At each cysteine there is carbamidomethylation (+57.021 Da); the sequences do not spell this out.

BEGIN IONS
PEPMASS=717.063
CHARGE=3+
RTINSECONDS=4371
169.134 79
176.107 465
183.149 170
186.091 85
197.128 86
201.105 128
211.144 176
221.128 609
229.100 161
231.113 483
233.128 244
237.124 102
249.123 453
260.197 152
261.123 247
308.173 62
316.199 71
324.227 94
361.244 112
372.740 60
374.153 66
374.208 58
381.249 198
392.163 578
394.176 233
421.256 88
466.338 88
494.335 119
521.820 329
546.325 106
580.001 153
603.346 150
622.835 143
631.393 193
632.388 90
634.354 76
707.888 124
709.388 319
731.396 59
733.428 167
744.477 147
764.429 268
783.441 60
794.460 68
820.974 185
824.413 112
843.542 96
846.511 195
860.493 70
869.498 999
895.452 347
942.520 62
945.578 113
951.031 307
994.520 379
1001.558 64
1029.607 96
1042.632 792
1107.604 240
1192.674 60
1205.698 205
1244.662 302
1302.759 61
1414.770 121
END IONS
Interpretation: FTYPLLGIHLVADYGQTLK, 0.99
Mods: none | Monoisotopic mass: 2148.1619 Da | Intensity explained: 63% | Bond coverage: 15 of 18 | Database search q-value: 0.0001 | Protein: Apolipophorin (PSYICH_LOCUS3168, A0A9P0CET2) | Position in protein: 1254-1272 | Residues the ladder does not order: G7-I8, G15-Q16, L18-K19
Explained peaks: 260.197 (y2), 361.244 (y3), 546.325 (y5), 709.388 (y6), 824.413 (y7), 895.452 (y8), 994.520 (y9), 1107.604 (y10), 1244.662 (y11), 622.835 (y11²⁺), 1414.770 (y13), 707.888 (y13²⁺), 764.429 (y14²⁺), 820.974 (y15²⁺), 869.498 (y16²⁺), 580.001 (y16³⁺), 951.031 (y17²⁺), 634.354 (y17³⁺), 1001.558 (y18²⁺), 249.123 (b2), 860.493 (y16-H2O²⁺), 942.520 (y17-NH3²⁺), 231.113 (b2-H2O), 394.176 (b3-H2O), 221.128 (a2), 183.149 (internal-PL-CO), 211.144 (internal-PL), 233.128 (internal-YP-CO), 261.123 (internal-YP), 308.173 (internal-GIH), 324.227 (internal-PLL), 374.208 (internal-YPL), 381.249 (internal-PLLG), 421.256 (internal-LGIH), 494.335 (internal-PLLGI), 631.393 (internal-PLLGIH)

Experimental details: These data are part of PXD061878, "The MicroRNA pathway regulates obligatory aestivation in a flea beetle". Sample species: Psylliodes chrysocephalus. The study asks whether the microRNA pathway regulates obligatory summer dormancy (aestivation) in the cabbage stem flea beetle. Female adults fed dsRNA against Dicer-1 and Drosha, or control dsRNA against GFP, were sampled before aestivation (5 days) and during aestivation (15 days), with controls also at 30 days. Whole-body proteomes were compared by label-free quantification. Digestion protease: trypsin. The mass spectrometer used was Q Exactive, with HCD as the fragmentation method.